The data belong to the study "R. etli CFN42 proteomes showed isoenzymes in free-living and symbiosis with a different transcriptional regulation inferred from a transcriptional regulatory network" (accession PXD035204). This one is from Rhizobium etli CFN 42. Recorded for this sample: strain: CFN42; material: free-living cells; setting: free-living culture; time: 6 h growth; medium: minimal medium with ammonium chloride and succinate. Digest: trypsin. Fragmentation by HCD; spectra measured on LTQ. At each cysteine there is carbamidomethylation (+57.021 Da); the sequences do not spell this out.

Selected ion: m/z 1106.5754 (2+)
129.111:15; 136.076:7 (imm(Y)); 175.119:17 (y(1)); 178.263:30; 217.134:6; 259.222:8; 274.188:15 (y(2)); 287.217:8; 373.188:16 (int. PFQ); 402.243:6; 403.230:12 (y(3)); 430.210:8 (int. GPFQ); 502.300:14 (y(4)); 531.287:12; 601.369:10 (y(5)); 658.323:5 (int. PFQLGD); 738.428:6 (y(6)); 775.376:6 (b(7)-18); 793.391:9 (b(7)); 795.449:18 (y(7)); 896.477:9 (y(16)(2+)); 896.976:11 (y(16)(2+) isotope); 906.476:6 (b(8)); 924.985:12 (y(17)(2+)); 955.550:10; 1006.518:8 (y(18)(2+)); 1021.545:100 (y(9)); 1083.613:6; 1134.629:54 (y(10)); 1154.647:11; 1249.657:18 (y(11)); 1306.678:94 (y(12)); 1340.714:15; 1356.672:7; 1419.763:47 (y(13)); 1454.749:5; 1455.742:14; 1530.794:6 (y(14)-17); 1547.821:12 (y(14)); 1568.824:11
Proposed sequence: ISYGPFQLGDLPEGHVVEVR 0.99
Modifications: none | Chemical formula: C101H154N26O30 | Calculated monoisotopic mass: 2211.1324 Da | Mass error: +1.7 ppm | Bonds covered: 16 of 19 | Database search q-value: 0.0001 | Protein match: Pseudouridine synthase (rluB, Q2KBZ0) | Location: 256-275 | Protein's organism: Rhizobium etli | Neutral mass: 2211.136 Da | Order not shown by the fragments: I1-S2, P5-F6, P12-E13